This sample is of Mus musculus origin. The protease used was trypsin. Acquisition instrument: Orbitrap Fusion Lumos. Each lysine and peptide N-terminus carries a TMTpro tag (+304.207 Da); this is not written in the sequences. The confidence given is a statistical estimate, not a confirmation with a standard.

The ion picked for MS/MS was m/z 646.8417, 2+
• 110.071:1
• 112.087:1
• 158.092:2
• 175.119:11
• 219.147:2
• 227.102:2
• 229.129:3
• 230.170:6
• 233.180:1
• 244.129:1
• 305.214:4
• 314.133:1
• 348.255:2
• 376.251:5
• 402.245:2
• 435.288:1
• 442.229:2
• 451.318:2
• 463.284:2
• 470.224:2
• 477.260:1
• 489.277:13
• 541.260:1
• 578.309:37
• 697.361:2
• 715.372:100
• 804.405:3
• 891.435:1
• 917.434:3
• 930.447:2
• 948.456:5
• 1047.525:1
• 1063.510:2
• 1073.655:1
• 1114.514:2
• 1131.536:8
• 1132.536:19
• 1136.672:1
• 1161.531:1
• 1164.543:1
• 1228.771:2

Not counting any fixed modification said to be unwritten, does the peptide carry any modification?
Nope.

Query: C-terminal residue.
Arginine, written R.

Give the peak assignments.
175.119 = y1+, 402.245 = y4+, 489.277 = y5+, 715.372 = y7+, 917.434 = y9+, 376.251 = b1+, 463.284 = b2+, 578.309 = b3+, 804.405 = b5+, 891.435 = b6+, 948.456 = b7+, 1047.525 = b8+, 158.092 = y1-NH3+, 229.129 = y2-NH3+, 697.361 = y7-H2O+, 930.447 = b7-H2O+, 348.255 = a1+, 435.288 = a2+, 227.102 = internal PE, 244.129 = internal SGV, 314.133 = internal PES, 470.224 = internal PESGV, 541.260 = internal PESGVA, 112.087 = immonium R-NH3, 305.214 = intact tag

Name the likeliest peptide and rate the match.
ASDPESGVAR
Probability: 0.99